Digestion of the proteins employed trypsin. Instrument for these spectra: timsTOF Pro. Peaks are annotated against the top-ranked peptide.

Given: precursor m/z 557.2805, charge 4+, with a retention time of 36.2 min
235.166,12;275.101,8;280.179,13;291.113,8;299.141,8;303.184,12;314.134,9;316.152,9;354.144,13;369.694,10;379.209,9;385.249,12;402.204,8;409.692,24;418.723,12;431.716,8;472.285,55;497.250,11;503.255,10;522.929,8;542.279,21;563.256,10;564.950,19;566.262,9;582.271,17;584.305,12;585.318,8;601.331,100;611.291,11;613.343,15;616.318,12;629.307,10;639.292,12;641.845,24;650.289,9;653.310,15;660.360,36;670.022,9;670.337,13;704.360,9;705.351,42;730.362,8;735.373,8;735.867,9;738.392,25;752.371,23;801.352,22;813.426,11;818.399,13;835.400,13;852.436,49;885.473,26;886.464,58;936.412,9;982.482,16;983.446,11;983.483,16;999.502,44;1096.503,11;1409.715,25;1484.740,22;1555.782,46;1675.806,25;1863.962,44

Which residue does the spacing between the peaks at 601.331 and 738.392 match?
Peak-to-peak difference 137.061; matches histidine (H), residue mass 137.059.

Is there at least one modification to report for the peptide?
Yes, the peptide is modified: deamidation on N9.

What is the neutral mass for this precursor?
The expression (m/z − 1.00728) × 4 evaluates to 2225.093 Da.

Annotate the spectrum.
385.249 -> y3, 472.285 -> y4, 601.331 -> y5, 738.392 -> y6, 369.694 -> y6++, 852.436 -> y7, 999.502 -> y8, 613.343 -> y10++, 641.845 -> y11++, 1484.740 -> y13, 1555.782 -> y14, 564.950 -> y15+++, 584.305 -> y5-NH3, 835.400 -> y7-NH3, 982.482 -> y8-NH3, 1675.806 -> y15-NH3, 653.310 -> b6-H2O, 1096.503 -> b11-H2O, 735.867 -> b14-H2O++, 314.134 -> int(ESP), 379.209 -> int(GIHA), 983.483 -> y8-NH3 13C

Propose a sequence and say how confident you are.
{"EAYGIHASN(deam)GILFNHESPLR": "probable"}

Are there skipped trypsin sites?
No site was missed.

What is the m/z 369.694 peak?
For m/z 369.694, the assignment is y6++: the last 6 residues (HESPLR), charge 2+.

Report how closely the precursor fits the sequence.
Calculated m/z 557.2789 implies an error of +2.9 ppm.

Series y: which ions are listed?
y3, y4, y5, y6, y7, y8, y10, y11, y13, y14 and y15.